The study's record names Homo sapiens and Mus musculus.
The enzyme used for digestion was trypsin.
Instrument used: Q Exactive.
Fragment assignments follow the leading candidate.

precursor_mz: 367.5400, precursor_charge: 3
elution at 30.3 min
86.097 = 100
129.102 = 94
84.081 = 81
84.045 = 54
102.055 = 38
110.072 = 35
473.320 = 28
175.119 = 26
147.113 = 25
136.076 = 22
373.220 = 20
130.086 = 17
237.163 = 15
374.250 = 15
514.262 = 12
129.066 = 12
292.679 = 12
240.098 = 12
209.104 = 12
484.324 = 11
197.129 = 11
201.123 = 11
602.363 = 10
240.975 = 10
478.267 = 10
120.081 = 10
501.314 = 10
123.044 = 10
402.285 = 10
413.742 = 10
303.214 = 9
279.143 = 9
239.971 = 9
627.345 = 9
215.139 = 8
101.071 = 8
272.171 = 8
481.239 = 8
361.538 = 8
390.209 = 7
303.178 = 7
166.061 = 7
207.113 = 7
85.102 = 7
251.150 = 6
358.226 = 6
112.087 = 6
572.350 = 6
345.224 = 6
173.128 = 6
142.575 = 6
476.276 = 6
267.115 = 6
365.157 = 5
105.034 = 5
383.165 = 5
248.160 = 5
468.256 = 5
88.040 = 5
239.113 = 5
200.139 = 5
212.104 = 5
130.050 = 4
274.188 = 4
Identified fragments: 86.097: imm(L/I); 129.102: y1-H2O; 84.081: imm(K-NH3); 84.045: imm(E-H2O); 102.055: imm(E); 473.320: y4; 147.113: y1; 130.086: y1-NH3; 237.163: y4^2; 292.679: y5-H2O^2; 240.098: b2-NH3; 602.363: y5; 478.267: y8-NH3^2; 402.285: y3; 413.742: y7-H2O^2; 303.214: y2; 101.071: a1; 481.239: b4-H2O; 361.538: parent-H2O^3; 358.226: y6^2; 112.087: imm(R-NH3); 239.113: b2-H2O
Assignment: QQELEAVRK
Reliability: secure, 99%
PTMs: none
Formula: C46H81N15O16
Calculated monoisotopic mass: 1099.5986 Da
Species: Homo sapiens
Residues whose order the peaks leave open: Q1-E3